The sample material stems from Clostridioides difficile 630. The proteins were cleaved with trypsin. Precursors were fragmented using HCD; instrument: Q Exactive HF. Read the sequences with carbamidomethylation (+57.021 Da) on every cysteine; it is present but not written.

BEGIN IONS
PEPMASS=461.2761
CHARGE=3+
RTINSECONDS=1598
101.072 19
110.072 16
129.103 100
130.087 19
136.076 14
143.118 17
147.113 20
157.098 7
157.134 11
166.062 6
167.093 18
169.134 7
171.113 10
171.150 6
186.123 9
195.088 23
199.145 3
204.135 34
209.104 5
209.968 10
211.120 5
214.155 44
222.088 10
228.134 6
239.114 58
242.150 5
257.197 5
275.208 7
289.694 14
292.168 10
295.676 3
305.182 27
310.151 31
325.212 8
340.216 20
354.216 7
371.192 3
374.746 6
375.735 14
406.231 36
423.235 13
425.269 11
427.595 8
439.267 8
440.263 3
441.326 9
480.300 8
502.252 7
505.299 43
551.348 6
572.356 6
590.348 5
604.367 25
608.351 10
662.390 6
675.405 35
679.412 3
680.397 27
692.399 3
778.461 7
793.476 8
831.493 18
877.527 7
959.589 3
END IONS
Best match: THALKGVAVVTTGK
Confidence in the match: firm
Also possible: -
Mods: none
Molecular formula: C61H108N18O18
Calculated mass: 1380.8089 Da
Bond coverage: 13 of 13
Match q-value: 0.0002
Protein: Glycine reductase complex component B subunits alpha and beta (Selenoprotein PB alpha/beta) (grdE, Q185M5)
Location: 94-107
Stretches of unproven order: none
Assigned peaks:
mz,ion
147.113,y1
204.135,y2
305.182,y3
406.231,y4
505.299,y5
604.367,y6
675.405,y7
831.493,y9
959.589,y10
480.300,y10^2
572.356,y12^2
427.595,y13^3
239.114,b2
310.151,b3
423.235,b4
608.351,b6
354.216,b7^2
778.461,b8
877.527,b9
439.267,b9^2
129.103,y1-H2O
130.087,y1-NH3
186.123,y2-H2O
590.348,b6-H2O
295.676,b6-H2O^2
211.120,a2
143.118,internal VA-CO
157.098,internal GV
171.113,internal VA
171.150,internal VV-CO
199.145,internal VV
209.104,internal HA
228.134,internal GVA
110.072,immonium H